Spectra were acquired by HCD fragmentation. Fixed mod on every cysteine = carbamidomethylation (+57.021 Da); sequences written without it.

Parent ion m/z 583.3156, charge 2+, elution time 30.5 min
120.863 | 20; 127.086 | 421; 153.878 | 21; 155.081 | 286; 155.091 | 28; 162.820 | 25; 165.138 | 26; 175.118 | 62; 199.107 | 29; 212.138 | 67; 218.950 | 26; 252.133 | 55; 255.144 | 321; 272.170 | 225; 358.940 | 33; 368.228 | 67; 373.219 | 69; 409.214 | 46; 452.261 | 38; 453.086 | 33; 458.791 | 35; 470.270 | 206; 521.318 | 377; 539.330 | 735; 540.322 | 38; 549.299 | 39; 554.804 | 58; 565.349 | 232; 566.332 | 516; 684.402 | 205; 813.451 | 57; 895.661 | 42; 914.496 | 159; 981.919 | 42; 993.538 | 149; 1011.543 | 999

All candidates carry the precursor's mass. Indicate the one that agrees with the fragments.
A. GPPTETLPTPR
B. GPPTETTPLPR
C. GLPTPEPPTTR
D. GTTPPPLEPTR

(A)
b and y ion matches: 11 for A, 9 for B, 2 for C and 3 for D.

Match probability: 99%
Marked peaks: 127.086 -> a2, 155.081 -> b2, 175.118 -> y1, 199.107 -> int. PT, 252.133 -> b3, 255.144 -> y2-NH3, 272.170 -> y2, 373.219 -> y3, 452.261 -> y4-H2O, 470.270 -> y4, 554.804 -> y10 2+, 565.349 -> y5-H2O, 566.332 -> y5-NH3, 684.402 -> y6, 813.451 -> y7, 914.496 -> y8, 993.538 -> y9-H2O, 1011.543 -> y9